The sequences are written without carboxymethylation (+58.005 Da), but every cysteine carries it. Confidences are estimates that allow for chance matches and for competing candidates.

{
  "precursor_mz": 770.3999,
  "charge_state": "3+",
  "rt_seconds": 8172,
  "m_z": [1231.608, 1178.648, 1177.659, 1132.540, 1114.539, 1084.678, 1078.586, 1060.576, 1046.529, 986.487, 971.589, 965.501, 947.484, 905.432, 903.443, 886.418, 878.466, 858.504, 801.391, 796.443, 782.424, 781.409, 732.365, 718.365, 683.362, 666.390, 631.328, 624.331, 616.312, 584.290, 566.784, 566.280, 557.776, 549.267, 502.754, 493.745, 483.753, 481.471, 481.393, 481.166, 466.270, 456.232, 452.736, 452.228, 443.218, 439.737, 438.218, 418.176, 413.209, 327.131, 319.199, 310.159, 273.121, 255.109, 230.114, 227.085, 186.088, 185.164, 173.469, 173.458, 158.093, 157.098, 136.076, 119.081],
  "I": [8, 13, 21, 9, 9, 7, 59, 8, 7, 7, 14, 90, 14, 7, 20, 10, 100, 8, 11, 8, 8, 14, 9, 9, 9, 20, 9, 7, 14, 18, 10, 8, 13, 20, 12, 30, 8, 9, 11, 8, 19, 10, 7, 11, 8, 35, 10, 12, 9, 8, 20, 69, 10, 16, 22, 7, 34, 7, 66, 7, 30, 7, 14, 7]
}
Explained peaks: Imm-Y at 136.08; a2 at 158.09; b2 at 186.09; internal TQ at 230.11; b3-H2O at 255.11; b3 at 273.12; y3 at 319.20; b4-H2O at 418.18; internal K(bio)T-H2O at 438.22; y8++ at 439.74; b6-H2O++ at 443.22; b6++ at 452.23; internal K(bio)T at 456.23; y4 at 466.27; b7-H2O++ at 493.75; b7++ at 502.75; b5 at 549.27; b8-H2O++ at 557.78; internal K(bio)TQ-H2O at 566.28; b8++ at 566.78; internal K(bio)TQ at 584.29; b9++ at 616.31; internal YLK(bio) at 631.33; y6 at 666.39; internal K(bio)TQV at 683.36; internal SYLK(bio) at 718.37; y7 at 781.41; y8 at 878.47; b6-NH3 at 886.42; b6 at 903.44; y9-H2O at 947.48; y9 at 965.50; b7-H2O at 986.49; b17++ at 1046.53; y10-H2O at 1060.58; y10 at 1078.59; b8-H2O at 1114.54; b8 at 1132.54; y11 at 1177.66; b9 at 1231.61
First choice: NASYLK(bio)TQVLSPDSLFTAK
Probability correct: 0.90
PTMs: biotinylation on K6; Error: +0.2 ppm; Intensity explained: 71%; Backbone bonds with an ion: 14 of 18; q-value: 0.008; Observed mass: 2308.178 Da; Order not fixed by the main ion series: N1-A2, Y4-L5, S14-L15, A18-K19

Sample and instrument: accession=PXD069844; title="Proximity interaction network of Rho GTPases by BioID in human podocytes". The sample material stems from Homo sapiens. BioID proximity labelling in immortalized human podocytes with BirA-tagged RhoA, Rac1 and Cdc42 baits. Baits cover wild-type, nucleotide-free and constitutively active forms to map interactors of each nucleotide state. The sample: material: immortalized podocytes, streptavidin pulldown; treatment: BioID bait Rac1; genotype: nucleotide-free mutant. Protein digestion was performed with trypsin. The peptides were measured on Orbitrap Fusion.